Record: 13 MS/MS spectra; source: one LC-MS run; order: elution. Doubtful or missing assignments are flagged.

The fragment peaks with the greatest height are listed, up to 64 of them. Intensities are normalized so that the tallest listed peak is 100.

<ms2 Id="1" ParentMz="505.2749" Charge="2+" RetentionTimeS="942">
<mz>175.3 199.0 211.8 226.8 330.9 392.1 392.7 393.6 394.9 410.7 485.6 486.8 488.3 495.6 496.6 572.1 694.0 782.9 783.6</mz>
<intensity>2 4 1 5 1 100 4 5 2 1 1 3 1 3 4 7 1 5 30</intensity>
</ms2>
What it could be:
1. IIPNPEGNR [65%]
Peaks accounted for: 199.0 -> a2+ | 226.8 -> b2+ | 392.1 -> y7++ | 572.1 -> y5+ | 783.6 -> y7+

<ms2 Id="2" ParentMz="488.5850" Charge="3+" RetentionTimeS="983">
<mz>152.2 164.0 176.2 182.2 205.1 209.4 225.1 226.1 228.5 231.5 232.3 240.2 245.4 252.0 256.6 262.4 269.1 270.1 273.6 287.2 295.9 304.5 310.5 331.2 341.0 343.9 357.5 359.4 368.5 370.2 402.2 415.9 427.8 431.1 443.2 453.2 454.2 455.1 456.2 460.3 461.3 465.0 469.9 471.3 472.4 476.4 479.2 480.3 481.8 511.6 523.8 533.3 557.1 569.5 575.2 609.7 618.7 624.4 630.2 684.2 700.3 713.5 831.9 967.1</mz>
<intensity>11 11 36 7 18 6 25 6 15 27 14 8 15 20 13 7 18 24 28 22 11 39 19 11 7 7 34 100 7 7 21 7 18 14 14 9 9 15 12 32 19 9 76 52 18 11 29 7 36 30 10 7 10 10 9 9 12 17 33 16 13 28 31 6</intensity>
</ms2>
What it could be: none found

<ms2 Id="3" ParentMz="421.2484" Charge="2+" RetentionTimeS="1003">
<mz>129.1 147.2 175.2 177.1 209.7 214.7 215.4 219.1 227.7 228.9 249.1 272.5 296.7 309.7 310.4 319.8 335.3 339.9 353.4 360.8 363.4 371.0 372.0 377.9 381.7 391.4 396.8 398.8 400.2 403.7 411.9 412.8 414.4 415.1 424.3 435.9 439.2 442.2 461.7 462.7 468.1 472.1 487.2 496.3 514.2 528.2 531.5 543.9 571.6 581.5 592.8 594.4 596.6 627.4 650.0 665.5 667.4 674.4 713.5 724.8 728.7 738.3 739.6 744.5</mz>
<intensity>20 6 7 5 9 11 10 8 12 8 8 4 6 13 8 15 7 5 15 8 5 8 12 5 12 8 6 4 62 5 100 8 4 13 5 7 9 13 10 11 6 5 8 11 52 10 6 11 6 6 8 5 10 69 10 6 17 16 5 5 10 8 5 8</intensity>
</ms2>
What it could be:
1. LTLNPQR [80%]
Peaks accounted for: 175.2 -> y1+ | 400.2 -> y3+ | 411.9 -> prec-H2O++ | 424.3 -> b4-H2O+ | 442.2 -> b4+ | 514.2 -> y4+ | 627.4 -> y5+ | 667.4 -> b6+

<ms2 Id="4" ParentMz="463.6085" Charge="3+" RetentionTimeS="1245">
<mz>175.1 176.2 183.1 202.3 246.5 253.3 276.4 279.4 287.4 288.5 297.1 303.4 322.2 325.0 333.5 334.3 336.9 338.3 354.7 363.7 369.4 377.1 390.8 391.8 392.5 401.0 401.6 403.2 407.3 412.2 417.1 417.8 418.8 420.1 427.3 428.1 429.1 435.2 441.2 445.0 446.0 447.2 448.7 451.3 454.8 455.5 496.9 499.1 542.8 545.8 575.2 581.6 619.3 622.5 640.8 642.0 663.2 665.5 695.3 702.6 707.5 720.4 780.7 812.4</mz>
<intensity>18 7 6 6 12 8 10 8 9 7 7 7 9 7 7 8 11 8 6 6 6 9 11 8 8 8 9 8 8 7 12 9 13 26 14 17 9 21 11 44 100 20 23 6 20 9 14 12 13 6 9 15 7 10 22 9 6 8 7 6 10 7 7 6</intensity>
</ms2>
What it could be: no reliable match

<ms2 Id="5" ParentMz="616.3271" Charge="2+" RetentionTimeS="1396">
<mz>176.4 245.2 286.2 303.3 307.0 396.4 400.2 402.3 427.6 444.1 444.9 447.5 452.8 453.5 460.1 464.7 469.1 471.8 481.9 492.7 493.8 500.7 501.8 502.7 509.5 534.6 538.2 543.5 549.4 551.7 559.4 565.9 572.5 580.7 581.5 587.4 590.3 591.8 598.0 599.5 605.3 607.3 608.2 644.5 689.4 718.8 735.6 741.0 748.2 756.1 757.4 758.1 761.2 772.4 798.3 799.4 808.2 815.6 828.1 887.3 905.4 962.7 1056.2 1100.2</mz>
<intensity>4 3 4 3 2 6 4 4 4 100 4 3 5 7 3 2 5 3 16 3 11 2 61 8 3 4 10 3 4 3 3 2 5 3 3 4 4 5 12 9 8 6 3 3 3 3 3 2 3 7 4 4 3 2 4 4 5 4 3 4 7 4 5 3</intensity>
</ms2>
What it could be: unknown

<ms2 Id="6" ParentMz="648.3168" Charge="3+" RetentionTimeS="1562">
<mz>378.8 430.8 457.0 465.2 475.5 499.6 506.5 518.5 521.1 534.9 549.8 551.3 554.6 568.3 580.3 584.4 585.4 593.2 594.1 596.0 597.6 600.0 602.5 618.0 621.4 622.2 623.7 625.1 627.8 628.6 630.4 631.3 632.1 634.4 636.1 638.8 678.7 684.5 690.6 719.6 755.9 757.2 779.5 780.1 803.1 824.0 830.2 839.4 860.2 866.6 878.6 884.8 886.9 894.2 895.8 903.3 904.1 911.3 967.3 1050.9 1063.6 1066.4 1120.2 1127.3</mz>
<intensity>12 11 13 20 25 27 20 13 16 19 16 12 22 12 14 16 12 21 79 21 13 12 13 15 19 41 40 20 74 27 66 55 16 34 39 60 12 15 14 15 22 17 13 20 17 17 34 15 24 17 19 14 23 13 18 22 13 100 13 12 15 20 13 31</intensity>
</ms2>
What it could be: unidentified

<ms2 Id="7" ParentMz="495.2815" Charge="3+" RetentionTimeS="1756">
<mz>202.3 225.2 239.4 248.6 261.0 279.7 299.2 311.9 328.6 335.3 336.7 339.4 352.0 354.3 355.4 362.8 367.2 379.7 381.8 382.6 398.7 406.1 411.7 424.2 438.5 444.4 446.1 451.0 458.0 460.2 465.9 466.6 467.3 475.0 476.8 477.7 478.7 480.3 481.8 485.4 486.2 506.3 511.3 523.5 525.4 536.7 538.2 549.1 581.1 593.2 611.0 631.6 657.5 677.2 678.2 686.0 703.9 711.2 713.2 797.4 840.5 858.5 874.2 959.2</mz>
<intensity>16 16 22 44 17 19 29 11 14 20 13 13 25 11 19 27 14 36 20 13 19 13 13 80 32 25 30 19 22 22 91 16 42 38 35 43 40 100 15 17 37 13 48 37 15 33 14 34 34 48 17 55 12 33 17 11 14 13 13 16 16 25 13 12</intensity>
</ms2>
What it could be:
1. IGQLLYPGSLHTGK [90%]
Peaks accounted for: 299.2 -> b3+ | 398.7 -> y8++ | 480.3 -> y9++ | 525.4 -> b5+ | 536.7 -> y10++ | 593.2 -> y11++ | 657.5 -> y12++ | 686.0 -> y13++

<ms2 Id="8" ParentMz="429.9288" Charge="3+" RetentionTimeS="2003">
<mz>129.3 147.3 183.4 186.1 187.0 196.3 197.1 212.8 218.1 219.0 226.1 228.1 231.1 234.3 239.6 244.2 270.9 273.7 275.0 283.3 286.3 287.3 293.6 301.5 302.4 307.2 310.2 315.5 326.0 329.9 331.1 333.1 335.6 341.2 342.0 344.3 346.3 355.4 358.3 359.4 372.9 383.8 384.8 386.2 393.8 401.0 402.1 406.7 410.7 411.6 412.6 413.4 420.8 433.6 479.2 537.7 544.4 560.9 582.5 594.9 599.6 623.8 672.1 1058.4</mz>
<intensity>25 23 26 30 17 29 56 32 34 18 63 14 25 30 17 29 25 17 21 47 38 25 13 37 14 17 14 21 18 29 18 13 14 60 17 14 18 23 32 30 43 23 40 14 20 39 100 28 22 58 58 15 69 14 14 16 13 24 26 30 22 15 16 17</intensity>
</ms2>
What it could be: unidentified

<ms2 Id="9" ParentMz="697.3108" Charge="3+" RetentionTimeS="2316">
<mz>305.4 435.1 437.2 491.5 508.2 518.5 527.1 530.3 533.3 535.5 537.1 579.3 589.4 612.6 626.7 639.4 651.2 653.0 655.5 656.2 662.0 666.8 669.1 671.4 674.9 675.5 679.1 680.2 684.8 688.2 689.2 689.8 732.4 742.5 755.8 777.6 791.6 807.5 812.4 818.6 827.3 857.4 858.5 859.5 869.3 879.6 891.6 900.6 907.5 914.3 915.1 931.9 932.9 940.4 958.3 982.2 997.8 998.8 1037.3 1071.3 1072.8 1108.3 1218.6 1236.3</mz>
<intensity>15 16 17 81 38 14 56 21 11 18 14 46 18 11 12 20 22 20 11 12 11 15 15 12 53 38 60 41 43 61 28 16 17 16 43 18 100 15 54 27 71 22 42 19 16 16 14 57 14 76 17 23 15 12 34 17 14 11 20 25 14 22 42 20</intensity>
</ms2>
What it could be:
1. HM(+15.99)NPC(+57.02)GVGIADDIDAAFDR [99%]
Peaks accounted for: 437.2 -> y3+ | 491.5 -> b9++ | 508.2 -> y4+ | 527.1 -> b10++ | 579.3 -> y5+ | 656.2 -> b5+ | 689.8 -> y13++ or b13-H2O++ | 807.5 -> y7+ | 812.4 -> b7+ | 818.6 -> b16-H2O++ | 827.3 -> b16++ | 869.3 -> b8+ | 958.3 -> b18++ | 1037.3 -> y9+

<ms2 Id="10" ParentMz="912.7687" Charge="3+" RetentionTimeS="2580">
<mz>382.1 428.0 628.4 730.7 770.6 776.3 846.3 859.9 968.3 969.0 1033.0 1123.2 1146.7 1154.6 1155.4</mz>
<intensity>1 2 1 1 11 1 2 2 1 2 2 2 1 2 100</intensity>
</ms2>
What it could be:
1. EAGGIPFEFNTIGVDDGIAM(+15.99)GHIGM(+15.99)R [60%]
Peaks accounted for: 428.0 -> b5+ | 770.6 -> y21+++ | 846.3 -> y24+++ | 1155.4 -> y21++

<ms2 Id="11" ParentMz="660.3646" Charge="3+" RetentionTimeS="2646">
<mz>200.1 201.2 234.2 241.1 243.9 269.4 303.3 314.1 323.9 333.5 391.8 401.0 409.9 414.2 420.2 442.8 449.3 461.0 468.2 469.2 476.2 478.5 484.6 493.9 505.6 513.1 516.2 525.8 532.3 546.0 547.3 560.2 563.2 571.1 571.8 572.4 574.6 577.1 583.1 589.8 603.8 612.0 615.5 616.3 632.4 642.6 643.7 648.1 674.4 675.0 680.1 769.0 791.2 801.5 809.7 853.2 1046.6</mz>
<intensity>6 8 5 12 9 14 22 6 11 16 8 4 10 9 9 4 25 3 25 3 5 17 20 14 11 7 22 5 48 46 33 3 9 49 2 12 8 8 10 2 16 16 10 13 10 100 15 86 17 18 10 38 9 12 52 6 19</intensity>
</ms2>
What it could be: not identified

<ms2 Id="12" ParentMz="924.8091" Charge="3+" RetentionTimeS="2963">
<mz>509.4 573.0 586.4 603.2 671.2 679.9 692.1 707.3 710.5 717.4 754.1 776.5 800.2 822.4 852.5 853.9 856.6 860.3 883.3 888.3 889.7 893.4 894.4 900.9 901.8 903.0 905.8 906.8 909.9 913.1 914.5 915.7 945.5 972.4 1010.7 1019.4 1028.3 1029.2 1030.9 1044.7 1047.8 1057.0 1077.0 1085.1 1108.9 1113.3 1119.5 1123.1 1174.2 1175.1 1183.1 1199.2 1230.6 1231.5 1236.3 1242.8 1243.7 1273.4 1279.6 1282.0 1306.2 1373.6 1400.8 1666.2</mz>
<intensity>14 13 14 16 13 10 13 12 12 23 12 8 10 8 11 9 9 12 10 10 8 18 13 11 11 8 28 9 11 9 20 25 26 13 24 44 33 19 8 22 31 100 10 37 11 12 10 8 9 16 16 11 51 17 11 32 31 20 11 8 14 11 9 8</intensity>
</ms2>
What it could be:
1. ETISKNDVTLADAIENIDIGGPSMLR [90%]
Peaks accounted for: 679.9 -> b13++ | 717.4 -> y7+ | 893.4 -> y17++ | 914.5 -> b17++ | 945.5 -> y9+ | 972.4 -> b18++ | 1028.3 -> b19++ | 1057.0 -> b20++

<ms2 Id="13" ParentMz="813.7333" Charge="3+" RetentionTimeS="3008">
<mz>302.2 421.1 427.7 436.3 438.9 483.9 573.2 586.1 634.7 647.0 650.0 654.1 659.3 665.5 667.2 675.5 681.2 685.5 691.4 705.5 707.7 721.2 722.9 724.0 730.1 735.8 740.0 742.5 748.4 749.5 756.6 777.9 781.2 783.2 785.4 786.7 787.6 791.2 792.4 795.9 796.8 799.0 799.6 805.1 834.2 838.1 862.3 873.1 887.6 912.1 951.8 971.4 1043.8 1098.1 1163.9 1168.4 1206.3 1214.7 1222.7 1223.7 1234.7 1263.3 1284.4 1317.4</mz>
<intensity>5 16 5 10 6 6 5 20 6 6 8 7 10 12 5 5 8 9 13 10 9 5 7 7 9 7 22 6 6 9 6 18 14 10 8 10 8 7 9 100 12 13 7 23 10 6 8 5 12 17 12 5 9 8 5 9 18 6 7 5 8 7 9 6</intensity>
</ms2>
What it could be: unassigned

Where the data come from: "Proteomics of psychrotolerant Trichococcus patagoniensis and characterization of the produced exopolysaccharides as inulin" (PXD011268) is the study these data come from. The biological source of the sample is Trichococcus patagoniensis. Cells lysed by French press; 40 µg protein run briefly on SDS gel, Coomassie stained, reduced and carbamidomethylated, cut into 4 slices, in-gel trypsin digestion; nanoLC–LTQ-Orbitrap XL MS/MS. Experimental condition: strain: DSM 18806T; material: cells; treatment: growth at 30 °C; extract: French press lysate, in-gel tryptic digest; fraction: gel slice b. The digestion used trypsin. Fragmentation type: CID. Low-resolution MS/MS; allow 0.5 m/z on fragment masses.